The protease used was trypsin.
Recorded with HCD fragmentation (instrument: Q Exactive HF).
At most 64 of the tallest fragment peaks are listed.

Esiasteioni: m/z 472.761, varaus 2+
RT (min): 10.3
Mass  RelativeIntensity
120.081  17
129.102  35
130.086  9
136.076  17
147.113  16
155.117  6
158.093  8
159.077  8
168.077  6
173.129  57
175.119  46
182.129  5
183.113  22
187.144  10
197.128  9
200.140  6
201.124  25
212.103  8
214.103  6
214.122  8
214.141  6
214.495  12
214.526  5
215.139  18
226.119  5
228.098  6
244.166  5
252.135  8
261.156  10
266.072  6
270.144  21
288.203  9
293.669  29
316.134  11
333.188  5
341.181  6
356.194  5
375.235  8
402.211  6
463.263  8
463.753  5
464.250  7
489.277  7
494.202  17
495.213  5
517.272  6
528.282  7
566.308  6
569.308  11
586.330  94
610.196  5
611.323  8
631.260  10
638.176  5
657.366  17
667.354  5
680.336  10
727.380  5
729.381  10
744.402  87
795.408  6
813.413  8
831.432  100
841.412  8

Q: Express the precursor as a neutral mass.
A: First m/z − 1.00728, then × 2: 943.507 Da.

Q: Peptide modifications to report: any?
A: None to report.

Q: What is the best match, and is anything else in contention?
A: ISSAPNSLR
Certainty: 0.99

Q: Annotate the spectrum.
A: 831.43 (y8), 586.33 (y5), 744.40 (y7), 173.13 (a2), 175.12 (y1), 293.67 (y5^2), 201.12 (b2), 183.11 (b2-H2O), 270.14 (b3-H2O), 657.37 (y6), 569.31 (y5-NH3), 288.20 (y2), 158.09 (y1-NH3), 212.10 (internal PN), 159.08 (internal SA), 375.24 (y3), 464.25 (parent-NH3^2), 489.28 (y4), 341.18 (b4-H2O), 463.75 (parent-H2O^2), 727.38 (y7-NH3)

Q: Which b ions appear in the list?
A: b2.

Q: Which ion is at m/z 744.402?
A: Peak m/z 744.402 -> y7: the last 7 residues (SAPNSLR), charge 1+.

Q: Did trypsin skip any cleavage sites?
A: The peptide contains none.